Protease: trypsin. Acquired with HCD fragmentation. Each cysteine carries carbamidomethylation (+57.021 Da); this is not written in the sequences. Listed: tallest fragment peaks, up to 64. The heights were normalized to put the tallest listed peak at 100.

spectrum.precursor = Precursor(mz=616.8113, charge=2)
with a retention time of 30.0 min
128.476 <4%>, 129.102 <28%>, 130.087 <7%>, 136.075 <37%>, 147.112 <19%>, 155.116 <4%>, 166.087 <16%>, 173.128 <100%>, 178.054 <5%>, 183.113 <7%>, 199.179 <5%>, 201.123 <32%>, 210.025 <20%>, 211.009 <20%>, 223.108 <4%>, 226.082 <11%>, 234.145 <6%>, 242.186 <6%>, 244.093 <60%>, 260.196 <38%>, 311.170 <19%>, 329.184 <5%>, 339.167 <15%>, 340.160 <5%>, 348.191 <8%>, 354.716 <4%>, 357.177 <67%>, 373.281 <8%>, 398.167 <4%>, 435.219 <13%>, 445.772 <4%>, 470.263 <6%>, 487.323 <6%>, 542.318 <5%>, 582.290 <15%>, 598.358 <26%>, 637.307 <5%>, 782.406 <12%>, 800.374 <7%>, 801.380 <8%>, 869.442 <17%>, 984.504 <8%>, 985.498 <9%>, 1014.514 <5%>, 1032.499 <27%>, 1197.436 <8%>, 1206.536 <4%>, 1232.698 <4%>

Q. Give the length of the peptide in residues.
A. Residues: 11.

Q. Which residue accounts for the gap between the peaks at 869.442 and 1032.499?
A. The separation is 163.057, consistent with tyrosine (Y) at residue mass 163.063.

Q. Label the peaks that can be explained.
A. 147.112: y1+, 234.145: y2+, 348.191: y3+, 435.219: y4+, 582.290: y5+, 782.406: y7+, 869.442: y8+, 1032.499: y9+, 201.123: b2+, 129.102: y1-H2O+, 130.087: y1-NH3+, 183.113: b2-H2O+, 173.128: a2+, 136.075: immonium Y

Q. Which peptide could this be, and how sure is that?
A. TVYSSIFSNSK - 0.99